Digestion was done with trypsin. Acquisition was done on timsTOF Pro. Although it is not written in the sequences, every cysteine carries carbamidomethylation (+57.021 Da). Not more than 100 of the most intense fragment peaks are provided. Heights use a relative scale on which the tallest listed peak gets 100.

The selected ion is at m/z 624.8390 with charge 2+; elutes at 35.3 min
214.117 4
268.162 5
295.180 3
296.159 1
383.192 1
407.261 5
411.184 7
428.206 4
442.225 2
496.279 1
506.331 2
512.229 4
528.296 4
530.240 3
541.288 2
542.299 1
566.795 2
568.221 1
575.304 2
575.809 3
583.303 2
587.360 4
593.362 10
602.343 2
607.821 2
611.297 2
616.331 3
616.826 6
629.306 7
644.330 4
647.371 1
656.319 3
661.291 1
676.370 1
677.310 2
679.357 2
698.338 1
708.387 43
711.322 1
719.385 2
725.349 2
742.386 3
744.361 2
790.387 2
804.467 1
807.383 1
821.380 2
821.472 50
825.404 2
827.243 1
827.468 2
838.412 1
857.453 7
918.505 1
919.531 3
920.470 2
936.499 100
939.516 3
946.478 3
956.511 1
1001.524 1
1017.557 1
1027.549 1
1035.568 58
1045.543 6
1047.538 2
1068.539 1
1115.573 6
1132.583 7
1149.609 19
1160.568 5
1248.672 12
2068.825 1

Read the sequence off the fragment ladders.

Taking the precursor at m/z 624.8390 with its charge of 2+, we get a neutral mass of 1247.663 Da.

The y series goes from the C-terminus, and its starting value is water plus a proton (19.018):
y? 407.261: +388.243 = an unresolved gap
y? 506.331: +99.070 = V
y? 593.362: +87.031 = S
y? 708.387: +115.025 = D
y? 821.472: +113.085 = L/I
y? 936.499: +115.027 = D
y? 1035.568: +99.069 = V
y? 1149.609: +114.041 = N
Spacing between the final y ion and MH+: 99.06 = V

The b ladder begins at 1.007 (a proton) and is read from the N-terminus:
b2 214.117: +213.110 = a gap consistent with G + R, or N + V
b4 428.206: +214.089 = a gap consistent with D + V
b5 541.288: +113.082 = L/I
b6 656.319: +115.031 = D

Together the steps give VNVDLDSV[388.243], with each open stretch written as its mass. L is written for L/I.

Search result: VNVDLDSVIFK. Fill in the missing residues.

388.243: IFK, 388.247 by calculation
Its calculated mass is 1247.676 Da, and the precursor gives 1247.663.

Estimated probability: 99%
Ion assignments: b2 214.12, b3-NH3 296.16, y3 407.26, b4-NH3 411.18, b4 428.21, internal NVDL 442.23, y4 506.33, b5 541.29, y10-NH3++ 566.80, y10++ 575.30, y5 593.36, p-NH3++ 616.33, b6 656.32, y6 708.39, b7-H2O 725.35, y7 821.47, b8-NH3 825.40, y8 936.50, y9-H2O 1017.56, y9 1035.57, y10-NH3 1132.58, y10 1149.61, p 1248.67